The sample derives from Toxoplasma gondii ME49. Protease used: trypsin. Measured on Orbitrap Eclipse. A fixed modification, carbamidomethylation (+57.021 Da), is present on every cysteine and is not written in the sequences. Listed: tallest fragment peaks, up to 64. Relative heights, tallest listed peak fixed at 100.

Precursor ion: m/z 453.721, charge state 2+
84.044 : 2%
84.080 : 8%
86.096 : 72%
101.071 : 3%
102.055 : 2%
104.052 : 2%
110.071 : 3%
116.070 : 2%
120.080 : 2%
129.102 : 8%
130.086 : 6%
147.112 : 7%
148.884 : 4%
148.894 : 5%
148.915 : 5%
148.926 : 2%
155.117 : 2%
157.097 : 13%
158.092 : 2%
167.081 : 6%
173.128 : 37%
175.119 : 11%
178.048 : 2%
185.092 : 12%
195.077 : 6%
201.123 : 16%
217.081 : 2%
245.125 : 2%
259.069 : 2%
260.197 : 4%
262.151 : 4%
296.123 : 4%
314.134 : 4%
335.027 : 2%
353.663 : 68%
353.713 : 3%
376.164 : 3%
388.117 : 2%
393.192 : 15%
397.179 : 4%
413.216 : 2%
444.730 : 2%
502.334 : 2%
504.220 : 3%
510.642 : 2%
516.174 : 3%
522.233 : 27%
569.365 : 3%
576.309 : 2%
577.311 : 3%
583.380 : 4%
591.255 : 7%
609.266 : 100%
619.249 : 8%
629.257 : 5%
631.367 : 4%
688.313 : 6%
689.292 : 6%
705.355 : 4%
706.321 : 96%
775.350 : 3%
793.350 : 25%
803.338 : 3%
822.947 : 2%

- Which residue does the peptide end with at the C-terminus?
  Arginine, written R.

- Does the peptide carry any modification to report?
  No, none.

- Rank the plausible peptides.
  ISPSEMSR (high)

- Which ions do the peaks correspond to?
  y1 at 175.119 | y2 at 262.151 | y3 at 393.192 | y4 at 522.233 | y5 at 609.266 | y6 at 706.321 | y6(2+) at 353.663 | y7 at 793.350 | y7(2+) at 397.179 | b2 at 201.123 | y1-NH3 at 158.092 | y2-NH3 at 245.125 | y3-NH3 at 376.164 | y4-H2O at 504.220 | y5-H2O at 591.255 | y6-H2O at 688.313 | y6-NH3 at 689.292 | a2 at 173.128 | SP-CO internal at 157.097 | SP-H2O internal at 167.081 | SP internal at 185.092 | SE internal at 217.081 | PSE-H2O internal at 296.123 | PSE internal at 314.134 | E-H2O immonium at 84.044 | L/I immonium at 86.096 | E immonium at 102.055 | M immonium at 104.052

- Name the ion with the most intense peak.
  m/z 609.266 is y5: the last 5 residues (SEMSR), charge 1+.